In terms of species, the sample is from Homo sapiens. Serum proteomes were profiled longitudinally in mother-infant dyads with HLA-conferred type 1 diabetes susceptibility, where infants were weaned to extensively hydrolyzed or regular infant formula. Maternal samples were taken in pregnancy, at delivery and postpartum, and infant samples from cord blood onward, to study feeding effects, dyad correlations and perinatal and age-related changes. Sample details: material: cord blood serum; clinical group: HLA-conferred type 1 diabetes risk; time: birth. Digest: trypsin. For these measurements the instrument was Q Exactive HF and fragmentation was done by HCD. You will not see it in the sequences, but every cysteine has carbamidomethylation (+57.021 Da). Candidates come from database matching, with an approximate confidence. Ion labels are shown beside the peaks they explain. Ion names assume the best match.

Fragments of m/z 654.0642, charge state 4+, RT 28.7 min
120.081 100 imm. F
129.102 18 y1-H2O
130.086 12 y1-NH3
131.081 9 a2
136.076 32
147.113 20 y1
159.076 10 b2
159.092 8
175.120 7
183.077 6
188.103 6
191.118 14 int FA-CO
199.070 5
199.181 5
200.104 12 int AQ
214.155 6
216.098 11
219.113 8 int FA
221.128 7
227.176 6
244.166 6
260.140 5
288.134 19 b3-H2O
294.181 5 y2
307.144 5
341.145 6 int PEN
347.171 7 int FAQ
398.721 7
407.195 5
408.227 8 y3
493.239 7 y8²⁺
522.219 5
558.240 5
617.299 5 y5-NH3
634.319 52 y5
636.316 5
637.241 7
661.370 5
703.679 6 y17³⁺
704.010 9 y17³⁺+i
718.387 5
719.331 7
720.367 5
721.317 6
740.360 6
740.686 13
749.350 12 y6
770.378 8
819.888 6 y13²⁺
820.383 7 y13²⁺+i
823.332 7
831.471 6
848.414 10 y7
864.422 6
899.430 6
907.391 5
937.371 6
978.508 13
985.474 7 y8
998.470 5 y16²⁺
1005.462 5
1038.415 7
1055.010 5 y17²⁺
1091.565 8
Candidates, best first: {"GTFAQLS(fo)ELHCDKLHVDPENFK": "85%"}
PTMs: formylation on S7; Elemental formula: C115H173N31O37S; Precursor mass error: -2.0 ppm; Share of listed intensity explained: 58%; Cleavages seen: 11 of 21